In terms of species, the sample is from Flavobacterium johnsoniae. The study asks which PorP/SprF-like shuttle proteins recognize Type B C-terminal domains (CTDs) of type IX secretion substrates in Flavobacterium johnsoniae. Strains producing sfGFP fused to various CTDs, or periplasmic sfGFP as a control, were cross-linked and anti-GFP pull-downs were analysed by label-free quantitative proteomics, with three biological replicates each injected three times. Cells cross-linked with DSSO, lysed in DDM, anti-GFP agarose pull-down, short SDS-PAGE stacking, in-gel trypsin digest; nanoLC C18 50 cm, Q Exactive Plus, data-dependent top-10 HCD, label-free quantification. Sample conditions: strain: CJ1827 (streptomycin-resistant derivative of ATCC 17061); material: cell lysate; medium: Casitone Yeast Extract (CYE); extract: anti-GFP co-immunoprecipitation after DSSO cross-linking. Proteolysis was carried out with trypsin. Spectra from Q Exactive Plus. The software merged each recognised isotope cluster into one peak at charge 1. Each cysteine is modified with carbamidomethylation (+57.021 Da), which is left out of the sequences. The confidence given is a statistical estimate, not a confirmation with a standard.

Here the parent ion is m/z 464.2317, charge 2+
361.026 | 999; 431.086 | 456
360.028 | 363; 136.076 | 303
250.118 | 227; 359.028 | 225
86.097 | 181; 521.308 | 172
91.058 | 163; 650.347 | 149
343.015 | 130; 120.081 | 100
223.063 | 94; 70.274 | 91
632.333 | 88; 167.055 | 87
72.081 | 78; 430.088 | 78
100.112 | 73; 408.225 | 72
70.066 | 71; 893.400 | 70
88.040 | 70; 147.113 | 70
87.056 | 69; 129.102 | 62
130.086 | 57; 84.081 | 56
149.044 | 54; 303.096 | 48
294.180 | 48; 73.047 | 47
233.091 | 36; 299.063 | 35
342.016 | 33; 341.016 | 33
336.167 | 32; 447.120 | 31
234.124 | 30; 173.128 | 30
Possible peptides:
* NYEINFK - 99%
Explained intensity: 32%
Bond coverage: 5 of 6
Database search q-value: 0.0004
Protein: 3-keto-alpha-glucoside-1,2-lyase/3-keto-2-hydroxy-glucal hydratase domain-containing protein (SAMN05444388_10431, A0A1M5M393)
Protein positions: 76-82
Species: Flavobacterium johnsoniae
Matched peaks:
147.113	y1
294.180	y2
408.225	y3
521.308	y4
650.347	y5
129.102	y1-H2O
130.086	y1-NH3
632.333	y5-H2O
87.056	a1
250.118	a2
84.081	Imm-K-NH3
86.097	Imm-L/I
120.081	Imm-F
136.076	Imm-Y